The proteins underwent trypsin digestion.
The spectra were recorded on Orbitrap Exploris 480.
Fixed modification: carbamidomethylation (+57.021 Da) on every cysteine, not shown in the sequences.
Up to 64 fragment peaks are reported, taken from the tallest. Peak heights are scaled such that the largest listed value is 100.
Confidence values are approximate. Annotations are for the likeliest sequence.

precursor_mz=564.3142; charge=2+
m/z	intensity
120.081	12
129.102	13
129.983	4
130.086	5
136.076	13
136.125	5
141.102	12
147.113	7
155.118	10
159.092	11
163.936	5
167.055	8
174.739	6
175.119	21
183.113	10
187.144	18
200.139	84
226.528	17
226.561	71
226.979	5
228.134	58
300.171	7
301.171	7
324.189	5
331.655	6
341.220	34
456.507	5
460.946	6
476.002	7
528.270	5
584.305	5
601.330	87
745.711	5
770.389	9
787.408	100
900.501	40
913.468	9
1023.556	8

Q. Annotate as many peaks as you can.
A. 159.09 imm(W), 175.12 y1, 200.14 a2, 228.13 b2, 300.17 IW internal, 301.17 y5++, 324.19 b3-NH3, 341.22 b3, 584.31 y5-NH3, 601.33 y5, 770.39 y6-NH3, 787.41 y6, 900.50 y7

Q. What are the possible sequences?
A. NLIWPTVER (almost certain, 98%)